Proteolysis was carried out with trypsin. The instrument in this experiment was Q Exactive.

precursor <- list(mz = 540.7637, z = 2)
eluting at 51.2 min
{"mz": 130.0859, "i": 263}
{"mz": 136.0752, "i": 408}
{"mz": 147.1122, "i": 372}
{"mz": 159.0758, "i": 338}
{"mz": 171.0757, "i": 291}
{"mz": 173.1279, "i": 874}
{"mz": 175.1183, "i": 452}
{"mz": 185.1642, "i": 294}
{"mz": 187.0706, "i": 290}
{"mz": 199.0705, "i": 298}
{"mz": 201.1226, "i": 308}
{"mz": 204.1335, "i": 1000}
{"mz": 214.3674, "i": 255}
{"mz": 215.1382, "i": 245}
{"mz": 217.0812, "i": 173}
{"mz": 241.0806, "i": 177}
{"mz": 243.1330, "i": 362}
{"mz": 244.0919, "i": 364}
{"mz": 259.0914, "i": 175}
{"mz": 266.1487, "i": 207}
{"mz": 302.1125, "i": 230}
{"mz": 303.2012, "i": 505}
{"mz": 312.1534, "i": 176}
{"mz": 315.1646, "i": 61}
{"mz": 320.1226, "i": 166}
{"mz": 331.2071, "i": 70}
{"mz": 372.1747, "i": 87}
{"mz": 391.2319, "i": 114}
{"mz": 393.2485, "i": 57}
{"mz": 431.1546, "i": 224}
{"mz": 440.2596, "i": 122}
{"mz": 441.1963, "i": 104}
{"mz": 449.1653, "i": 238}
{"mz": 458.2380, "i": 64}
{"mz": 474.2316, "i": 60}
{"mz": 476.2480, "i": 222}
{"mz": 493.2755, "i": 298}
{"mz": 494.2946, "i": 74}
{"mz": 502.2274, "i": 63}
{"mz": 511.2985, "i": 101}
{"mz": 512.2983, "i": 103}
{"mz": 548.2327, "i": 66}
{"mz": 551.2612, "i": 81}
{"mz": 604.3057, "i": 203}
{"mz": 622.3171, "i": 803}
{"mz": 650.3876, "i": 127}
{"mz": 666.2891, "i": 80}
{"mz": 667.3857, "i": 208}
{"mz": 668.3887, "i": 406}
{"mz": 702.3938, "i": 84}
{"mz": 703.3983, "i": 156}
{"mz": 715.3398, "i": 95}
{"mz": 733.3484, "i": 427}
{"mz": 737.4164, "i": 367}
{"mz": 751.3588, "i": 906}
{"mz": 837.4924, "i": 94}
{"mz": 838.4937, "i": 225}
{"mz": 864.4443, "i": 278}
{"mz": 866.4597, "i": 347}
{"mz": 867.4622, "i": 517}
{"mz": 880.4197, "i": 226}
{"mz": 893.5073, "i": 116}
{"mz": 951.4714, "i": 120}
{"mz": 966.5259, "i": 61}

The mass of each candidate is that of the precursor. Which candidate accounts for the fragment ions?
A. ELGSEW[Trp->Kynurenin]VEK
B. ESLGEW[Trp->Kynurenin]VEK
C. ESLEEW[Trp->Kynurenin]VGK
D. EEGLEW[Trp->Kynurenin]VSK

ESLEEW[Trp->Kynurenin]VGK, labeled C. b and y ions matched: 4 for A, 6 for B, 9 for C and 4 for D.

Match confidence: 90%
Peak labels: 130.0859 (y1-NH3), 147.1122 (y1), 199.0705 (b2-H2O), 204.1335 (y2), 217.0812 (b2), 303.2012 (y3), 312.1534 (b3-H2O), 372.1747 (int LEE), 431.1546 (int EEW[Trp->Kynurenin]-H2O), 441.1963 (b4-H2O), 449.1653 (int EEW[Trp->Kynurenin]), 493.2755 (y4), 548.2327 (int EEW[Trp->Kynurenin]V), 604.3057 (y5-H2O), 622.3171 (y5), 733.3484 (y6-H2O), 751.3588 (y6), 864.4443 (y7), 951.4714 (y8)